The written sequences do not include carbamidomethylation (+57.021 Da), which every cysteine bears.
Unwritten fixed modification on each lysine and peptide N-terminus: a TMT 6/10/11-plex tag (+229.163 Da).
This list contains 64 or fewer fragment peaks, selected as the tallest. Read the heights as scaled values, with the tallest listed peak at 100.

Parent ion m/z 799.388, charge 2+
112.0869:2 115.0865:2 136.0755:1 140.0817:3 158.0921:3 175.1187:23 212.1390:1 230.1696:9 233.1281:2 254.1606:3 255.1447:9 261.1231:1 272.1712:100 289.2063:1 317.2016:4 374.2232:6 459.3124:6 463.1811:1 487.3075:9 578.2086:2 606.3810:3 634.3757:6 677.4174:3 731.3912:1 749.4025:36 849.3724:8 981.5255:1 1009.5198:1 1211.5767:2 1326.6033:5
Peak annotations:
m/z 175.1187: y(1)
m/z 272.1712: y(2)
m/z 849.3724: y(7)
m/z 317.2016: b(1)
m/z 374.2232: b(2)
m/z 487.3075: b(3)
m/z 634.3757: b(4)
m/z 749.4025: b(5)
m/z 1009.5198: b(7)
m/z 1211.5767: b(9)
m/z 1326.6033: b(10)
m/z 158.0921: y(1)-NH3
m/z 254.1606: y(2)-H2O
m/z 255.1447: y(2)-NH3
m/z 731.3912: b(5)-H2O
m/z 289.2063: a(1)
m/z 459.3124: a(3)
m/z 606.3810: a(4)
m/z 981.5255: a(7)
m/z 233.1281: int PY-CO
m/z 261.1231: int PY
m/z 463.1811: int DPYS
m/z 578.2086: int PYSDD
m/z 112.0869: R-NH3 immonium
m/z 136.0755: Y immonium
m/z 230.1696: tag ion
Proposed peptides:
1) SGLFDPYSDDPR | very strong, 99%
Monoisotopic mass: 1596.7623 Da
Intensity explained: 97%
Bond coverage: 9 of 11
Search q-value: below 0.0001
Protein: Lethal(2) giant larvae protein (l(2)gl, P08111)
Position in protein: 498-509
Observed mass: 1596.761 Da
Order not shown by the fragments: P6-Y7, S8-D9

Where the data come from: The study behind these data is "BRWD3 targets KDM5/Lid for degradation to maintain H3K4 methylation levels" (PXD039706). The biological material was derived from Drosophila melanogaster. Experimental condition: material: embryos; time: 18-24 h after egg laying; extract: anti-HA immunoprecipitation; mixed conditions: BRWD3-HA IP and Oregon-R control IP, 3 replicates each. Proteins were cut into peptides with trypsin. Note that the data were acquired on Orbitrap Fusion with HCD fragmentation.